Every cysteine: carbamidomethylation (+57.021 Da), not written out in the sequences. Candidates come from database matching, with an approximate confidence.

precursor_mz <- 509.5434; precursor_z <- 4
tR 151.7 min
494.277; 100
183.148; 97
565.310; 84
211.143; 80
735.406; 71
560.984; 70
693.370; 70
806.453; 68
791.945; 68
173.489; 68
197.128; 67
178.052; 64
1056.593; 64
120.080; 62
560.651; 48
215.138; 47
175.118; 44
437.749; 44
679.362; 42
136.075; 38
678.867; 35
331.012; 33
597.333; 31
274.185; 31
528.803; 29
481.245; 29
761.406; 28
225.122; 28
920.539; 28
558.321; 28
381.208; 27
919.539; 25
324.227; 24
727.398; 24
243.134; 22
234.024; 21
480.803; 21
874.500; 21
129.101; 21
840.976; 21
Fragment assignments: y(1) 175.118 | y(2) 274.185 | y(4) 494.277 | y(5) 565.310 | y(6) 693.370 | y(7) 806.453 | y(8) 919.539 | y(9) 1056.593 | y(9)(2+) 528.803 | y(10)(2+) 597.333 | y(11)(2+) 678.867 | y(12)(2+) 735.406 | y(13)(2+) 791.945 | y(14)(3+) 560.651 | b(2) 243.134 | b(2)-H2O 225.122 | a(2) 215.138 | internal-LP-CO 183.148 | internal-LP 211.143 | internal-LLP 324.227 | internal-PLIYHH 761.406 | imm(Y) 136.075 | y(14)(3+)+i 560.984 | y(8)+i 920.539
Putative peptide: ELLPLIYHHLLQAGYVR (firm, 99%)
Chemical formula: C97H151N25O23
Monoisotopic mass: 2034.1415 Da
Error: +1.5 ppm
Explained intensity: 68%
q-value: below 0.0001
Taxon: Mus musculus
Measured neutral mass: 2034.144 Da
Stretches of unproven order: E1-L2, G14-Y15

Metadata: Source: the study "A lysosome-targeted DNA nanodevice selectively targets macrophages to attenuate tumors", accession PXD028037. Sample source (organism): Mus musculus. The proteins had been digested by trypsin. Spectra were acquired by HCD fragmentation; the instrument was Orbitrap Fusion Lumos.